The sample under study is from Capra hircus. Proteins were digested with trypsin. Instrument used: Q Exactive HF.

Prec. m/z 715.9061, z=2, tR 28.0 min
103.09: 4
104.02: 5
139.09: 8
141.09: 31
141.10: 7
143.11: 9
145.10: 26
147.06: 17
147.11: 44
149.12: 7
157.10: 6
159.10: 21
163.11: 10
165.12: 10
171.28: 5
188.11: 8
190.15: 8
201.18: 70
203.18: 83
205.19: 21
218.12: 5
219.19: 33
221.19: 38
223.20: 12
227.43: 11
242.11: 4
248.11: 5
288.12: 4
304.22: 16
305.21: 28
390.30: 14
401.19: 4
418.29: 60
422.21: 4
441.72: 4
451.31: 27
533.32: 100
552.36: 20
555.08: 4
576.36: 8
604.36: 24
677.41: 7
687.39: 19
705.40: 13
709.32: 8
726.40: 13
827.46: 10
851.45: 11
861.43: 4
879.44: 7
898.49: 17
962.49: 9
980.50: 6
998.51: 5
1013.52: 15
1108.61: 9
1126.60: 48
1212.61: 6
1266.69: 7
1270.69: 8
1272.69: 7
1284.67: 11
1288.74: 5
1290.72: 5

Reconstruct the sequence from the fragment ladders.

For the precursor at m/z 715.9061 in charge state 2+, the neutral mass is 1429.798 Da.

y ions: C-terminus first, starting mass water plus a proton (19.018):
y1 451.31: +432.29 = K(+304.21)
y2 552.36: +101.05 = T
y 726.40: +174.04 = residues left unassigned
y 827.46: +101.06 = T
y 898.49: +71.03 = A
y 1013.52: +115.03 = D
Whole peptide (MH+) minus the last y ion: 417.28 = L/I with the terminal +304.21

From the N-terminus, the b series, with one proton (1.007) as its origin:
b1 418.29: +417.28 = L/I with the terminal +304.21
b2 533.32: +115.03 = D
b3 604.36: +71.04 = A
b4 705.40: +101.04 = T
b 879.44: +174.04 = residues left unassigned
b 980.50: +101.06 = T
From the final b ion to the full peptide (MH+, water subtracted): 432.29 = K(+304.21)

The steps fix (+304.21)-LDAT(174.04 Da)TK(+304.21), where a mass stands for residues that they leave open. Leu and Ile weigh the same, so both are written L.

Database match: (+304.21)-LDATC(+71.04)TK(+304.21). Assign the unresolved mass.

The gap of 174.04 is C(+71.04), calculated 174.046.
Whole peptide: calculated 1429.806 Da, measured 1429.798.

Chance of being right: 90%
Assigned peaks: y(1) (451.31), y(2) (552.36), y(3) (726.40), y(4) (827.46), y(5) (898.49), y(6) (1013.52), b(1) (418.29), b(2) (533.32), b(3) (604.36), b(4) (705.40), b(5) (879.44), b(6) (980.50), b(4)-H2O (687.39), b(5)-H2O (861.43), b(6)-H2O (962.49), a(1) (390.30), a(3) (576.36), a(5) (851.45), intact tag (305.21)